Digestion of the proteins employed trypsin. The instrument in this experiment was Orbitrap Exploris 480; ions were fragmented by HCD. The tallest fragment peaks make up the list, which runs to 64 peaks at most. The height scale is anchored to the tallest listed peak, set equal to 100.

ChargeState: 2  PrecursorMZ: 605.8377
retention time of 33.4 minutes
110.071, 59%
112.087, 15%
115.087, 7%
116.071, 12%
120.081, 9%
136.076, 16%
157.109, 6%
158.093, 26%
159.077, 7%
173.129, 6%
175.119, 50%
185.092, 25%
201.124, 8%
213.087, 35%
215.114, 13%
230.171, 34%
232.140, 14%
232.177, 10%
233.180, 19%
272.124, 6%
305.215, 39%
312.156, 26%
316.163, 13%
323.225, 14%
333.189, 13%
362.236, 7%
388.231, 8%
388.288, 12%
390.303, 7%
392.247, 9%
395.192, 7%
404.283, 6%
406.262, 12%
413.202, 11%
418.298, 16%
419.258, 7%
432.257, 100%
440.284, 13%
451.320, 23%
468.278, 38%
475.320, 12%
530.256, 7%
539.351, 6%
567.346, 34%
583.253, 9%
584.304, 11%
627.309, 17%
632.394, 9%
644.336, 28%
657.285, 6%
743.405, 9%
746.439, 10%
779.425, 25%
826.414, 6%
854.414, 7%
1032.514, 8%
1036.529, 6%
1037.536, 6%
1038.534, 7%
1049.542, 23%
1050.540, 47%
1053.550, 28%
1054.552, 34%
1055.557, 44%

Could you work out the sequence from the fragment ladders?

Precursor neutral mass is 1209.661 Da (m/z 605.8377, charge state 2+).

The y ladder begins at 19.018 (water plus a proton) and is read from the C-terminus:
y1 175.119: +156.101 = R
y2 232.140: +57.021 = G
y3 333.189: +101.049 = T
y4 432.257: +99.068 = V
y6 644.336: +212.079 = maybe D + P; order not shown
y7 743.405: +99.069 = V
From the final y ion to the whole peptide (MH+): 467.26 = Y with the terminal +304.21

The b ions, taken from the N-terminus, build up from a proton (1.007):
b1 468.278: +467.271 = Y with the terminal +304.21
b2 567.346: +99.068 = V
b4 779.425: +212.079 = maybe D + P; order not shown

Result: [+304.2071]-YV{212.079}VTGR, incomplete where a mass is shown.

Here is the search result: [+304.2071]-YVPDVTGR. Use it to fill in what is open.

Gap 212.079 -> PD (212.080)
Total: 1209.668 Da calculated, 1209.661 Da from the precursor.

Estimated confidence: 0.99
Peak identities: y1 175.119, y2 232.140, y3 333.189, y4 432.257, y6 644.336, y7 743.405, b1 468.278, b2 567.346, b4 779.425, y1-H2O 157.109, y1-NH3 158.093, y2-NH3 215.114, y3-NH3 316.163, y5-NH3 530.256, y6-NH3 627.309, a1 440.284, a2 539.351, int VPD 312.156, int PDVT 413.202, immonium R-NH3 112.087, immonium Y 136.076, tag ion 305.215